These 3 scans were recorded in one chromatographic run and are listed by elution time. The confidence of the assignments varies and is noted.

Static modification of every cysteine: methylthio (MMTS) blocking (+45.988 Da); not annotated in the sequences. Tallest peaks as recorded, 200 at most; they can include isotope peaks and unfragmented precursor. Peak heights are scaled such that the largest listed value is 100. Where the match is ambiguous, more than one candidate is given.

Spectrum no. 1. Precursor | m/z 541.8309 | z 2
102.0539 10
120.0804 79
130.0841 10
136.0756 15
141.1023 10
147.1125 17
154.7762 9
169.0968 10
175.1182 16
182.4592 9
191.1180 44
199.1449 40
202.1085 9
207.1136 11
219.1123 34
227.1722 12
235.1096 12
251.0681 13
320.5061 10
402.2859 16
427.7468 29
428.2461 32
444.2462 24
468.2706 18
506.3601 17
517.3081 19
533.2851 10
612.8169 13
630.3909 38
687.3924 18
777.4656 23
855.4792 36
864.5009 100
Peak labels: no ion series assigned
Match: unknown

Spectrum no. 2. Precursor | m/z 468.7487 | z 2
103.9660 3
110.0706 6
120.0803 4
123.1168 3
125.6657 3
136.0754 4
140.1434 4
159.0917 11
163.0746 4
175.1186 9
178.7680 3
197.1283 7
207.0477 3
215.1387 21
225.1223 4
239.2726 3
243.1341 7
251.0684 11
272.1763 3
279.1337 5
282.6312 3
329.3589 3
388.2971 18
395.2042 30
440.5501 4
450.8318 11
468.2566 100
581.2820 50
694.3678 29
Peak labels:
ion	m/z
y1+	175.1186
y3+	395.2042
y4+	581.2820
y5+	694.3678
b2+	243.1341
y4-NH3++	282.6312
b2-H2O+	225.1223
a2+	215.1387
imm. Y	136.0754
imm. W	159.0917
Match: ELLWGYR
Assignment confidence: 0.40
Other possibilities: EILWGYR - 0.40
Mass alone cannot separate the I and L versions.

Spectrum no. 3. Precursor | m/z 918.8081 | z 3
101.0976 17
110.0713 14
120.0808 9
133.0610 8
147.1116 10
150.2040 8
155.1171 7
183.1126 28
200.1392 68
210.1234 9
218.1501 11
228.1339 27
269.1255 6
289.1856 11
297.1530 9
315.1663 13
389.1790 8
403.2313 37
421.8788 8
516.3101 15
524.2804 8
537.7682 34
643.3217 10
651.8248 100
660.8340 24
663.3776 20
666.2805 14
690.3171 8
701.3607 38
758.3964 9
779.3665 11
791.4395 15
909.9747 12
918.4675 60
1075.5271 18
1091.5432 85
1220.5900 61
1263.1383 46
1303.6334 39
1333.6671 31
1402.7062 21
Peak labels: no ion series assigned
Match: unknown

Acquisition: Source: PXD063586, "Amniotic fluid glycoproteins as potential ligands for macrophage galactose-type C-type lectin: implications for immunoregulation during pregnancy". The analysed material came from Homo sapiens. Sample details: material: amniotic fluid. Proteins were subjected to digestion with trypsin. Instrument used: Orbitrap Exploris 480.